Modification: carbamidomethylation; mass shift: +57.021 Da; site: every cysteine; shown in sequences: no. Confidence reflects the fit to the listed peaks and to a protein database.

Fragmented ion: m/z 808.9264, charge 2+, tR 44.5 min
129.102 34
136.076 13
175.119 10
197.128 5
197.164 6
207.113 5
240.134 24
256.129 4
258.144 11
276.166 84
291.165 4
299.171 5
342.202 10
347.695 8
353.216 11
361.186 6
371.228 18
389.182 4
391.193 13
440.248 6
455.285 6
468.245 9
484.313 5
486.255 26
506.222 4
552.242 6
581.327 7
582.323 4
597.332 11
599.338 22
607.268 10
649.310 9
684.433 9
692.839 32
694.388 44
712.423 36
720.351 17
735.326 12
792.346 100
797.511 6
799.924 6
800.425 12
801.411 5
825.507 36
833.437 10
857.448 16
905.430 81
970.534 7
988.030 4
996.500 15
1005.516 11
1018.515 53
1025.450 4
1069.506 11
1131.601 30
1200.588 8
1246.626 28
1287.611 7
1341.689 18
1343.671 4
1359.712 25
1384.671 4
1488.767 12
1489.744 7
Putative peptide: KEIDLLLGQTDDTR
Reliability: almost certain, 99%
Mods: none
Explained intensity: 66%
Source protein: U5 small nuclear ribonucleoprotein 200 kDa helicase (SNRNP200, O75643)
Residues: 155-168
Observed mass: 1615.838 Da
Residues the ladder does not order: K1-E2
Annotation:
y1 +R: 175.119
y2 +T: 276.166
y3 +D: 391.193
y4 +D: 506.222
y5 +T: 607.268
y6 +Q: 735.326
y7 +G: 792.346
y8 +L: 905.430
y9 +L: 1018.515
y10 +L: 1131.601
y11 +D: 1246.626
y12 +I: 1359.712
b2 +KE: 258.144
b3 +I: 371.228
b4 +D: 486.255
b5 +L: 599.338
b6 +L: 712.423
b7 +L: 825.507
b12: 1341.689
b2-H2O: 240.134
b3-H2O: 353.216
b4-H2O: 468.245
b5-H2O: 581.327
a6: 684.433
a7: 797.511
parent-H2O(2+): 799.924
internal LGQ: 299.171
internal IDL: 342.202
internal IDLL: 455.285

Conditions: The sample material stems from Homo sapiens. Proteolytic enzyme: trypsin. Fragmentation = HCD.